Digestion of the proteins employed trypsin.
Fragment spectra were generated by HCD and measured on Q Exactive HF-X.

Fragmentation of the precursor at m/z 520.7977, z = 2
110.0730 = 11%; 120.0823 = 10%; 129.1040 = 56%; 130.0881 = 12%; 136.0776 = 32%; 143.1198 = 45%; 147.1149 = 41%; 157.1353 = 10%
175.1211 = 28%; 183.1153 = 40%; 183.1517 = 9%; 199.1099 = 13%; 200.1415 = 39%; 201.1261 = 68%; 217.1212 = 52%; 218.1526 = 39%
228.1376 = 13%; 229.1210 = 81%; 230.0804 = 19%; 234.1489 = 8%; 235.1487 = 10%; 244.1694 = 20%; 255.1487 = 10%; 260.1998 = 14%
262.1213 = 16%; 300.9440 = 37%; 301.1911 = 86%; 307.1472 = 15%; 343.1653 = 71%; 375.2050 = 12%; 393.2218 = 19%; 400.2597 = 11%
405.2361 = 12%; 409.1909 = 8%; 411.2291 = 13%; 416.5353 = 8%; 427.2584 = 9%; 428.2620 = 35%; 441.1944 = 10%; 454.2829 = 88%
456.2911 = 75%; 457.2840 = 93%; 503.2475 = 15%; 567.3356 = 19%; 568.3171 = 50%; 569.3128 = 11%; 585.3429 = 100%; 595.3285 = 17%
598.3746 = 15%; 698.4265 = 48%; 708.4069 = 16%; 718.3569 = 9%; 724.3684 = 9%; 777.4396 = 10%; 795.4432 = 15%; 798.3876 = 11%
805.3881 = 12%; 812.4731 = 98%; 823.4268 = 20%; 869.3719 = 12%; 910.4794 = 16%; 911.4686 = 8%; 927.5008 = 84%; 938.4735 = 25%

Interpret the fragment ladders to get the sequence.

The precursor ion at m/z 520.7977 carries charge 2+, so its neutral mass is 1039.581 Da.

Reading from the C-terminal end, the y series starts at water plus a proton (19.018):
y1 147.1149: +128.0971 = K
y2 244.1694: +97.0545 = P
y3 301.1911: +57.0217 = G
y4 400.2597: +99.0686 = V
y5 457.2840: +57.0243 = G
y6 585.3429: +128.0589 = Q
y7 698.4265: +113.0836 = L/I
y8 812.4731: +114.0466 = N
y9 927.5008: +115.0277 = D
Last y ion to MH+: 113.09 = L/I

b ions, from the N-terminus, starting at a proton (1.007):
b2 229.1210: +228.1137 = a gap that may be D + L/I, or E + V (this step gives no order)
b3 343.1653: +114.0443 = N

Matched peptide: LDNIQGVGPK. Calculated mass: 1039.566 Da. The steps do not tell L from I, so the letters chosen there are not shown by the ladders.

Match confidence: almost certain
Annotation: 129.1040: y1-18 | 130.0881: y1-17 | 147.1149: y1 | 200.1415: NI-28 internal | 201.1261: a2 | 228.1376: NI internal | 229.1210: b2 | 230.0804: DN internal | 244.1694: y2 | 301.1911: y3 | 343.1653: b3 | 400.2597: y4 | 457.2840: y5 | 568.3171: y6-17 | 585.3429: y6 | 698.4265: y7 | 795.4432: y8-17 | 812.4731: y8 | 910.4794: y9-17 | 927.5008: y9